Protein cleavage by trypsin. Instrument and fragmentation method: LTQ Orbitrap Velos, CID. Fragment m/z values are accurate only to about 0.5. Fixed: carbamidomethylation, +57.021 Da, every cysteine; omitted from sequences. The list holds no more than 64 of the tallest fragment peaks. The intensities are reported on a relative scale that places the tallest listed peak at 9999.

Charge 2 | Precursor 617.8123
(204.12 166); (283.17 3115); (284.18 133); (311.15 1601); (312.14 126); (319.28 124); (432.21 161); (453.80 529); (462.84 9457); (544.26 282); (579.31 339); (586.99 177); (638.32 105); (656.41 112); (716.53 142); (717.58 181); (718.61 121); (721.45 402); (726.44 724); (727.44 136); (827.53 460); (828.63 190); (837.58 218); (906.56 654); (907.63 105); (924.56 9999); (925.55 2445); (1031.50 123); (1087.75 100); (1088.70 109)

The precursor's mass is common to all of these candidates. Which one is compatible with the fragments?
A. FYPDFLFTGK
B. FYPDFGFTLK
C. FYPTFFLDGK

The answer is FYPTFFLDGK, option C. Count the b and y ions that match: 10 for A, 9 for B and 14 for C.

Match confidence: secure
Explained peaks:
mz,ion
924.56,y8
462.84,y8^2
283.17,a2
925.55,y8 M+1
311.15,b2
726.44,y6
906.56,y8-18
453.80,y8-18^2
827.53,y7
579.31,y5
544.26,y9^2
828.63,y7 M+1
204.12,y2
432.21,y4
727.44,y6 M+1
1031.50,b8
638.32,b5-18
907.63,y8-18 M+1